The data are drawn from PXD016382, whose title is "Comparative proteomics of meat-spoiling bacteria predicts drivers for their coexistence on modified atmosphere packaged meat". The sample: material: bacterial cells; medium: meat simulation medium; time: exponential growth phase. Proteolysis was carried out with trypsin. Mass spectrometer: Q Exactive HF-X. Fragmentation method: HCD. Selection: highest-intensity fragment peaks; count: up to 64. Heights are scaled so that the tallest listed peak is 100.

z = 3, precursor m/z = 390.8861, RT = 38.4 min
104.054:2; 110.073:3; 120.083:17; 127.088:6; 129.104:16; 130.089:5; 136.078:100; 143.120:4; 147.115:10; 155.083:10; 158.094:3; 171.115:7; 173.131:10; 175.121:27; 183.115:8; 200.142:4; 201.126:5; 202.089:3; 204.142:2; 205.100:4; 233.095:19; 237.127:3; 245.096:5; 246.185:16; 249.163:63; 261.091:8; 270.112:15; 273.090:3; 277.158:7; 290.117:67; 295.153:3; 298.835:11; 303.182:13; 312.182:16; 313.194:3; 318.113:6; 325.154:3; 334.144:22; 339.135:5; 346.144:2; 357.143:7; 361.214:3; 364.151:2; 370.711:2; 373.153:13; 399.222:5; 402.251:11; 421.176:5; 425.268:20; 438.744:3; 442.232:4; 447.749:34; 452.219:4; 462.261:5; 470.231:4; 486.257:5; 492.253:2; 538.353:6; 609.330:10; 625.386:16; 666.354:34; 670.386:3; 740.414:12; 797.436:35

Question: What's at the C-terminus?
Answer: Arginine [R].

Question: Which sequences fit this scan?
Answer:
  YIPGDSIIHR (prob. 99%)

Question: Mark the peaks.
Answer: y1 at 175.12 | y2 at 312.18 | y3 at 425.27 | y4 at 538.35 | y5 at 625.39 | y5++ at 313.19 | y6 at 740.41 | y6++ at 370.71 | y7 at 797.44 | y7++ at 399.22 | y8++ at 447.75 | y8+++ at 298.84 | b2 at 277.16 | y1-NH3 at 158.09 | y2-NH3 at 295.15 | y8-H2O++ at 438.74 | a2 at 249.16 | int PG-CO at 127.09 | int PG at 155.08 | int SI-CO at 173.13 | int SI-H2O at 183.12 | int SI at 201.13 | int PGD at 270.11 | int PGDS at 357.14 | int PGDSI at 470.23 | imm. H at 110.07 | imm. Y at 136.08